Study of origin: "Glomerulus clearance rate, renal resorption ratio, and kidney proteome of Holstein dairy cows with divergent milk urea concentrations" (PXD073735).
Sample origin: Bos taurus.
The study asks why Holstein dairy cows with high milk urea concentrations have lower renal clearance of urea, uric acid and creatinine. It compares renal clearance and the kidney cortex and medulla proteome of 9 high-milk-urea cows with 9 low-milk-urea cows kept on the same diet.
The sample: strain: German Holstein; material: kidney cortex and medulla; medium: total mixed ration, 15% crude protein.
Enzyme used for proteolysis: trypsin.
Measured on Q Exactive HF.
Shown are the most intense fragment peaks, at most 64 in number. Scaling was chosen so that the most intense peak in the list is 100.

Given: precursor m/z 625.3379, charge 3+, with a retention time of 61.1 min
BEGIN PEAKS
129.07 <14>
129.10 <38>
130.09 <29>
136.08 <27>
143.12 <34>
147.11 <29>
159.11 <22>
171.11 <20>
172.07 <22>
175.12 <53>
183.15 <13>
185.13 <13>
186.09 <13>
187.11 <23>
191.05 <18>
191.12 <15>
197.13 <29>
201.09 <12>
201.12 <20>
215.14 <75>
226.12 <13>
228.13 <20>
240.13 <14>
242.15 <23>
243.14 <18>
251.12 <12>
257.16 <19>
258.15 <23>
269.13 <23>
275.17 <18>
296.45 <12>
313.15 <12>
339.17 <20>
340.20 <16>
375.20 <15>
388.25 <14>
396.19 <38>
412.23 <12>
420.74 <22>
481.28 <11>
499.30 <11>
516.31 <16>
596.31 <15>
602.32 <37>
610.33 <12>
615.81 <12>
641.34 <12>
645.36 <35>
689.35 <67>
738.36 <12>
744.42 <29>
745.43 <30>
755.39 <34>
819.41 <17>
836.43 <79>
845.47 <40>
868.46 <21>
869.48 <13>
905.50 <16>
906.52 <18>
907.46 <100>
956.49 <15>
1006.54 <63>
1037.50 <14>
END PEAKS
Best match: INKPGNMIVAFSNLAER
Chance of being right: 99%
PTMs: none | Monoisotopic mass: 1872.9880 Da | Share of listed intensity explained: 32% | Cleavages seen: 9 of 16 | Species: Bos taurus | Neutral mass: 1872.992 Da | Residues whose order the peaks leave open: I1-N2, K3-M7, N13-L14, A15-E16
Peak assignments:
BEGIN PEAKS
129.07 <14> n/a
129.10 <38> n/a
130.09 <29> n/a
136.08 <27> n/a
143.12 <34> n/a
147.11 <29> n/a
159.11 <22> n/a
171.11 <20> n/a
172.07 <22> n/a
175.12 <53> y1
183.15 <13> n/a
185.13 <13> n/a
186.09 <13> n/a
187.11 <23> n/a
191.05 <18> n/a
191.12 <15> n/a
197.13 <29> n/a
201.09 <12> n/a
201.12 <20> n/a
215.14 <75> n/a
226.12 <13> n/a
228.13 <20> b2
240.13 <14> n/a
242.15 <23> n/a
243.14 <18> n/a
251.12 <12> n/a
257.16 <19> n/a
258.15 <23> n/a
269.13 <23> n/a
275.17 <18> n/a
296.45 <12> n/a
313.15 <12> n/a
339.17 <20> n/a
340.20 <16> n/a
375.20 <15> y3
388.25 <14> n/a
396.19 <38> n/a
412.23 <12> n/a
420.74 <22> n/a
481.28 <11> n/a
499.30 <11> n/a
516.31 <16> n/a
596.31 <15> n/a
602.32 <37> y5
610.33 <12> n/a
615.81 <12> n/a
641.34 <12> n/a
645.36 <35> n/a
689.35 <67> y6
738.36 <12> b7-NH3
744.42 <29> n/a
745.43 <30> n/a
755.39 <34> b7
819.41 <17> y7-NH3
836.43 <79> y7
845.47 <40> n/a
868.46 <21> b8
869.48 <13> n/a
905.50 <16> n/a
906.52 <18> n/a
907.46 <100> y8
956.49 <15> n/a
1006.54 <63> y9
1037.50 <14> n/a
END PEAKS